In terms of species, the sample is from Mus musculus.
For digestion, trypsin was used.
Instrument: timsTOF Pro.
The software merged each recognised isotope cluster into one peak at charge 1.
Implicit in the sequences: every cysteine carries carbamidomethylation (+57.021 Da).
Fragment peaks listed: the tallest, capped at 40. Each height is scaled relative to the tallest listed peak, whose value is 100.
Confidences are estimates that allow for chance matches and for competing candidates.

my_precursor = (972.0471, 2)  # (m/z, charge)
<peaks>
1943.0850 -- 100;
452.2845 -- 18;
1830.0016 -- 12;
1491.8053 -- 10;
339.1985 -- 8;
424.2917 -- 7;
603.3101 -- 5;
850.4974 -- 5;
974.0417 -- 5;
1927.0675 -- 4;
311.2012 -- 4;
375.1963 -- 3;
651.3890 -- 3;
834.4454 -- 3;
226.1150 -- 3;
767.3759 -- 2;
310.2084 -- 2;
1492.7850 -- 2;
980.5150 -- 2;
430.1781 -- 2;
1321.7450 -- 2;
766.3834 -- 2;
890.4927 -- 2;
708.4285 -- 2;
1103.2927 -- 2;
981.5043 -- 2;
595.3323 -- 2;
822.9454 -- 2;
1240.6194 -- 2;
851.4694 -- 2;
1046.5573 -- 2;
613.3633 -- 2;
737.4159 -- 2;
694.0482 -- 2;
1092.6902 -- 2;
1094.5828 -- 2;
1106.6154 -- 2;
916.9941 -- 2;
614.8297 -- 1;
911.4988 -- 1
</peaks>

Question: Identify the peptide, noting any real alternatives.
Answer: LPAGLPTSLLTLYLDNNK 99%

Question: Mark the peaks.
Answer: 375.1963: y(3), 603.3101: y(5), 766.3834: y(6), 980.5150: y(8), 1491.8053: y(13), 1830.0016: y(17), 339.1985: b(4), 452.2845: b(5), 737.4159: b(8), 850.4974: b(9), 595.3323: y(10)-NH3 2+, 822.9454: y(15)-NH3 2+, 424.2917: a(5), 1943.0850: p